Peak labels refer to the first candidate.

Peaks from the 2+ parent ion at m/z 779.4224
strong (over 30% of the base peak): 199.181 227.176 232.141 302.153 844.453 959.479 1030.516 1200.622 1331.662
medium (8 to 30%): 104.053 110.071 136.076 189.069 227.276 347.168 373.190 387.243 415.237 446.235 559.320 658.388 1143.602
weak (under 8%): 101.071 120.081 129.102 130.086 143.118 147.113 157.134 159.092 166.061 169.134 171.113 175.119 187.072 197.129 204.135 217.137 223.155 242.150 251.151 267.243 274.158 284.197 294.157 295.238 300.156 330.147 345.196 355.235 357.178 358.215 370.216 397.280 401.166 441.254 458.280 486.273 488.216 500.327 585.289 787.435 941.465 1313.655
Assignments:
y1 +R	175.12
y2 +G	232.14
y3 +D	347.17
y4 +V	446.24
y5 +L	559.32
y6 +V	658.39
y7 +E	787.44
y8 +G	844.45
y9 +D	959.48
y10 +A	1030.52
y11 +L	1143.60
y12 +G	1200.62
y13 +M	1331.66
b2 +LI	227.18
b3 +M	358.22
b4 +G	415.24
y9-H2O	941.47
y13-H2O	1313.66
a2	199.18
a4	387.24
internal-GL-CO	143.12
internal-GL	171.11
internal-AD	187.07
internal-MG	189.07
internal-GLA	242.15
internal-LAD	300.16
internal-IMG	302.15
internal-GLAD	357.18
internal-MGLA	373.19
internal-DGEV	401.17
immonium M	104.05
Candidate: LIMGLADGEVLVDGR - 99%
PTMs: none
Explained intensity: 83%
Bonds covered: 13 of 14
Order not shown by the fragments: none

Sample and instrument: Digestion was done with trypsin. Fragmentation was carried out by HCD.